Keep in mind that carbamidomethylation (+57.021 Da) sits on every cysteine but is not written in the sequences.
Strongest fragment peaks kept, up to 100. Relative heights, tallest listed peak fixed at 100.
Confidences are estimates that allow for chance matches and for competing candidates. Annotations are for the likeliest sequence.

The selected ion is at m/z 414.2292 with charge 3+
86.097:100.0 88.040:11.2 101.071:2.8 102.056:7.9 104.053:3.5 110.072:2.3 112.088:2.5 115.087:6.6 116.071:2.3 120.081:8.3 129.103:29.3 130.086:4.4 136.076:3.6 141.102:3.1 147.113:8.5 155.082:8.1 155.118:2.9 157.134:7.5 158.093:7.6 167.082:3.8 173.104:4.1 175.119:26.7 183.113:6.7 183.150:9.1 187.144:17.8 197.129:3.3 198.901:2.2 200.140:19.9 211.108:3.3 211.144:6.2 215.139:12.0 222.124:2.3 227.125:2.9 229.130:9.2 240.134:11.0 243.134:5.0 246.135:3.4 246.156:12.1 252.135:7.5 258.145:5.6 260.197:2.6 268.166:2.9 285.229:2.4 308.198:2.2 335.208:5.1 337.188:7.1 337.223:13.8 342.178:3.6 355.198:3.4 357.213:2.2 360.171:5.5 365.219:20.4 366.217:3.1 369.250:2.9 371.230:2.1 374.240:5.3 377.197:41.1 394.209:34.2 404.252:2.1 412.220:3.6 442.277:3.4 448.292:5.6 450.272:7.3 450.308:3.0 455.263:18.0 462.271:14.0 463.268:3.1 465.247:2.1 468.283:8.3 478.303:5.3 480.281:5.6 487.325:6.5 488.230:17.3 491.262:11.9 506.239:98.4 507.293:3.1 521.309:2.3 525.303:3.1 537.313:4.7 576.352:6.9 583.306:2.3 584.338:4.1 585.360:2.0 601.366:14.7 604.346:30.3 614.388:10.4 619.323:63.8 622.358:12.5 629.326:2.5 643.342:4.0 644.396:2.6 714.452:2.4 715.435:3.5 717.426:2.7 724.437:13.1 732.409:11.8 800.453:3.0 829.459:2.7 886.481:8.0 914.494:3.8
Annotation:
  86.097 imm L/I
  102.056 a1
  104.053 imm M
  112.088 imm R-NH3
  155.082 int(PG)
  158.093 y1-NH3
  175.119 y1
  183.150 int(PL-CO)
  211.144 int(PL)
  215.139 int(LE-CO)
  229.130 y2-NH3
  240.134 b2-H2O
  243.134 int(LE)
  246.135 b5-H2O^2+
  246.156 y2
  252.135 int(PGP)
  258.145 b2
  268.166 int(GPL)
  337.188 b3-H2O
  355.198 b3
  360.171 y3-NH3
  365.219 int(PGPL)
  377.197 y3
  394.209 b4-H2O
  412.220 b4
  478.303 int(PGPLL)
  488.230 y4-H2O
  491.262 b5-H2O
  506.239 y4
  604.346 b6-H2O
  619.323 y5
  622.358 b6
  717.426 b7-H2O
  732.409 y6
  829.459 y7
  886.481 y8
Assignment: EKPGPLLEMAR (prob. 0.99)
Elemental formula: C54H93N15O16S; Monoisotopic mass: 1239.6645 Da; Mass error: +1.0 ppm; Matched intensity: 63%; Bond coverage: 9 of 10; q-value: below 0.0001; Protein match: DUF2225 domain-containing protein (FUT82_13535, A0A0B7GZ90); Position in protein: 267-277; Neutral mass: 1239.666 Da; Order taken from the database: E1-K2
Probably co-isolated: NLNLNIK [z=2] - y1 147.113, y2 260.197, b3 342.178, y3 374.240, b4 455.263, y4 487.325, y5 601.366, y6 714.452

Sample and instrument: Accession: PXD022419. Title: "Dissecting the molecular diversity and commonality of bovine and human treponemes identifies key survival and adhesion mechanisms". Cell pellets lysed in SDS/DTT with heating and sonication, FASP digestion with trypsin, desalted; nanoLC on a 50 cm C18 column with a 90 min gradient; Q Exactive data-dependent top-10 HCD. Sample conditions: organism: Treponema phagedenis; material: cell pellet. The proteins were cleaved with trypsin. Instrument | Q Exactive.